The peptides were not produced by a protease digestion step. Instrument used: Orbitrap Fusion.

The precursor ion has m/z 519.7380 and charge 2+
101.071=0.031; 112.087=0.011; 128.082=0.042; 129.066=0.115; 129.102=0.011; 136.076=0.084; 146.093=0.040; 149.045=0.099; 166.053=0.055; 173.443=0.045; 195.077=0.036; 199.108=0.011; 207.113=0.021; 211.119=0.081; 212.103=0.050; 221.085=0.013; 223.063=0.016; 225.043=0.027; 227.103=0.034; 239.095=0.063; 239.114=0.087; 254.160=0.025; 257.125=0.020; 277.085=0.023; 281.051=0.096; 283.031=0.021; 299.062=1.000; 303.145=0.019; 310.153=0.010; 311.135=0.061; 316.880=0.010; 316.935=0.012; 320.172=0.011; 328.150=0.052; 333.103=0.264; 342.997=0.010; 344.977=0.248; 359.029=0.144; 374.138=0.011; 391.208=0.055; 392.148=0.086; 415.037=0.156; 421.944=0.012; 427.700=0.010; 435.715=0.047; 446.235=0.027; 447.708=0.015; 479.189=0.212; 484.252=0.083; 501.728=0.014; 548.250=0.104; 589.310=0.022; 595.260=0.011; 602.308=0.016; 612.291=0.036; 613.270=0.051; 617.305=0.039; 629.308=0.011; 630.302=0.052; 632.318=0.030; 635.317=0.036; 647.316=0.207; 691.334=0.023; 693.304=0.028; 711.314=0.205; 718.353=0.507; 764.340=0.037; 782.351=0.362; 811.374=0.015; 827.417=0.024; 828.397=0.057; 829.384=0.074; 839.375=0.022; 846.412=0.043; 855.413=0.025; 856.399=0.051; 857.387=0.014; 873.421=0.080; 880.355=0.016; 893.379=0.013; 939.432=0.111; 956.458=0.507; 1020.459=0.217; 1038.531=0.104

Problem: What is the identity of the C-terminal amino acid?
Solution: Methionine, M.

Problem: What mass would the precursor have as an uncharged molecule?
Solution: Subtract 1.00728 from the m/z and multiply the result by 2: 1037.461 Da.

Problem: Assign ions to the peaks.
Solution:
y_1: 166.053
y_3: 392.148
y_4: 548.250
y_5: 711.314
y_6: 782.351
b_2: 257.125
b_7: 873.421
y_2-H2O: 277.085
y_3-CH4SO: 328.150
y_3-H2O: 374.138
y_4-CH4SO: 484.252
y_5-CH4SO: 647.316
y_5-H2O: 693.304
y_6-CH4SO: 718.353
y_6-H2O: 764.340
y_7-CH4SO: 846.412
y_7-NH3: 893.379
b_2-H2O: 239.114
b_3-H2O: 310.153
b_3-NH3: 311.135
b_5-NH3: 630.302
b_7-H2O: 855.413
b_7-NH3: 856.399
a_1: 101.071
internal-AYR: 391.208
immonium R-NH3: 112.087
immonium Y: 136.076

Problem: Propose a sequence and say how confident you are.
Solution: QQAYRPEM(ox)
Conf.: very high
Other candidates: -

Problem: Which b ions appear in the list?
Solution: b2 and b7.

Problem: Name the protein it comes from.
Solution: Heterogeneous nuclear ribonucleoprotein U-like protein 1 (HNRNPUL1, Q9BUJ2), residues 134 to 141.

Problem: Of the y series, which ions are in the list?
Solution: y1, y3, y4, y5 and y6.